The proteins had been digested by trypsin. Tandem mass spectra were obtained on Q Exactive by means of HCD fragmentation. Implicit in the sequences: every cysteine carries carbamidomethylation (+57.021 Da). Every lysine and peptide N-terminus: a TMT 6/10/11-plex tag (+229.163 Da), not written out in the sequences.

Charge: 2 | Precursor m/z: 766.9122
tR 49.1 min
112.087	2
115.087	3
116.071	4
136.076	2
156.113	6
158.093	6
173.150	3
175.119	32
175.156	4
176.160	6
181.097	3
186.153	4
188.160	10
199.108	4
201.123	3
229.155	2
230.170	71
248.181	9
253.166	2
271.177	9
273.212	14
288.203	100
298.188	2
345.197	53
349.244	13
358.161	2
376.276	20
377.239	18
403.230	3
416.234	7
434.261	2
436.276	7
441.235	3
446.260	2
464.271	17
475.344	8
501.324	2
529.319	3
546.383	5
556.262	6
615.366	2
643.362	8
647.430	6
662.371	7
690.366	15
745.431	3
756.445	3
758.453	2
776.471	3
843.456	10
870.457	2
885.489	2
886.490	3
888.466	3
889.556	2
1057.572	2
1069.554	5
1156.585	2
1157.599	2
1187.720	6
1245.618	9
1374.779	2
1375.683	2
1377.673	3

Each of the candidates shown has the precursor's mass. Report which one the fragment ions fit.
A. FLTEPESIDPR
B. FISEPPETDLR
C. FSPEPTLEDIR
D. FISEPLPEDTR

It is C, FSPEPTLEDIR. Matched b and y fragment ions: 3 for A, 6 for B, 11 for C and 3 for D.

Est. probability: 99%
Ions assigned:
- 112.09: Imm-R-NH3
- 158.09: y_1-NH3
- 175.12: y_1
- 181.10: int(PT-H2O)
- 199.11: int(PT)
- 230.17: intact tag
- 271.18: y_2-NH3
- 288.20: y_2
- 349.24: a_1
- 358.16: int(LED)
- 377.24: b_1
- 403.23: y_3
- 436.28: a_2
- 441.24: int(EPTL)
- 446.26: b_2-H2O
- 464.27: b_2
- 556.26: int(PTLED)
- 662.37: a_4
- 690.37: b_4
- 843.46: y_7
- 870.46: b_6-H2O
- 888.47: b_6
- 1069.55: y_9
- 1156.59: y_10
- 1245.62: b_9
Likely interfering peptide: DALNIETAVK [z=2] - y_1 376.28, b_2 416.23, y_2 475.34, b_3 529.32, y_3 546.38, b_4 643.36, y_4 647.43, b_5 756.45, y_5 776.47, b_6 885.49, y_6 889.56, b_8 1057.57, y_9 1187.72